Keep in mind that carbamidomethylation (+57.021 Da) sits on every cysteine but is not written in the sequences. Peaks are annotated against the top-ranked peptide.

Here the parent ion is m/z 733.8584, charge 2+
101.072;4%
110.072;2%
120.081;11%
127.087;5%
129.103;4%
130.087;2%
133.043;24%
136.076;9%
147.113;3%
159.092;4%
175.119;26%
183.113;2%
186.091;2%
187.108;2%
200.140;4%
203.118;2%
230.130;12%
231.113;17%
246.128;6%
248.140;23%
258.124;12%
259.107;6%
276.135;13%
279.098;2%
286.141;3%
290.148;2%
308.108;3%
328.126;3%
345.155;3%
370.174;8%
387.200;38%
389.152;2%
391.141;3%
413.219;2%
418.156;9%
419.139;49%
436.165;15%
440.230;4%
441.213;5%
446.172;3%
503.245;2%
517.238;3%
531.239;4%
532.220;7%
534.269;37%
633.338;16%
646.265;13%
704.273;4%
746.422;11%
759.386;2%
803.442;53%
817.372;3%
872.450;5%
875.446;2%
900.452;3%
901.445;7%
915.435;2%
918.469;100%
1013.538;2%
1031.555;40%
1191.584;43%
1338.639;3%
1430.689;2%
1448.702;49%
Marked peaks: 101.072 a1; 120.081 Imm-F; 133.043 Imm-C(cam); 175.119 y1; 248.140 a2; 258.124 b2-H2O; 259.107 b2-NH3; 276.135 b2; 286.141 internal LN(deam)G; 290.148 y2; 308.108 internal FC; 370.174 y3-NH3; 387.200 y3; 389.152 internal CLN(deam); 418.156 b3-H2O; 419.139 b3-NH3; 436.165 b3; 446.172 internal CLN(deam)G; 517.238 y4-NH3; 531.239 b4-H2O; 532.220 b4-NH3; 534.269 y4; 633.338 y5; 646.265 b5-H2O; 704.273 b6-NH3; 746.422 y6; 803.442 y7; 900.452 y8-H2O; 901.445 y8-NH3; 915.435 b8-H2O; 918.469 y8; 1013.538 y9-H2O; 1031.555 y9; 1191.584 y10
Ranking:
  QFCLN(deam)GLVFPDR	confident, 99%
Modified residues: deamidation on N5
Elemental formula: C66H99N17O19S
Calculated monoisotopic mass: 1465.7024 Da
Share of listed intensity explained: 78%
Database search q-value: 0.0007
Observed mass: 1465.702 Da

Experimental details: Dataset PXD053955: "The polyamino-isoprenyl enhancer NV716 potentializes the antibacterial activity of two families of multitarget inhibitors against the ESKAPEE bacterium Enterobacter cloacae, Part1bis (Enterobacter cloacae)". The material is from Enterobacter cloacae. Sample conditions: strain: ATCC 23355; material: cell lysate; extract: streptavidin enrichment of click-labelled proteins. The peptides result from digestion with trypsin. These spectra were measured on Q Exactive Plus. Charge deconvolution was applied to those fragments whose charge was readable.